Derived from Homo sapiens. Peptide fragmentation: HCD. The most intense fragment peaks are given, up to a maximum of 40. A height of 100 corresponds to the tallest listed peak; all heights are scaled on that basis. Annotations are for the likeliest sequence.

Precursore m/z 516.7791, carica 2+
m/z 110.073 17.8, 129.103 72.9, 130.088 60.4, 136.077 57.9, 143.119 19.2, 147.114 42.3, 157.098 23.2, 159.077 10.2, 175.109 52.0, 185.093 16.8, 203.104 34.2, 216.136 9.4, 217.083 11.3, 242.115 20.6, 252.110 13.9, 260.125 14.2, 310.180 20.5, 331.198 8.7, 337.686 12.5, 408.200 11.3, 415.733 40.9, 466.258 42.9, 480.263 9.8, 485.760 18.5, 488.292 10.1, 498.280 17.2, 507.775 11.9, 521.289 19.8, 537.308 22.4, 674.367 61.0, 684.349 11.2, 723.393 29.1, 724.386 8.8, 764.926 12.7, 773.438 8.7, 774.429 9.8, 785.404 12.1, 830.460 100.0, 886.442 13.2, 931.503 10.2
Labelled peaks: 110.073 imm. H | 129.103 y1-18 | 130.088 y1-17 | 136.077 imm. Y | 147.114 y1 | 157.098 int(GV) | 159.077 int(TG) | 175.109 a2 | 185.093 b2-18 | 203.104 b2 | 242.115 b3-18 | 252.110 int(HN) | 260.125 b3 | 310.180 y2 | 337.686 y5^2 | 408.200 int(GVHN) | 415.733 y7^2 | 466.258 y8^2 | 507.775 parent-18^2 | 537.308 y4 | 674.367 y5 | 723.393 b7 | 773.438 y6 | 830.460 y7 | 886.442 b8 | 931.503 y8
Shortlist:
  TTGVHNLYK	very strong, 99%
Modified residues: none
Elemental formula: C46H73N13O14
Monoisotopic mass: 1031.5400 Da
Precursor error: +3.5 ppm
Share of listed intensity explained: 82%
Backbone bonds with an ion: 7 of 8
Protein's organism: Homo sapiens
Observed mass: 1031.544 Da
Order taken from the database: N6-L7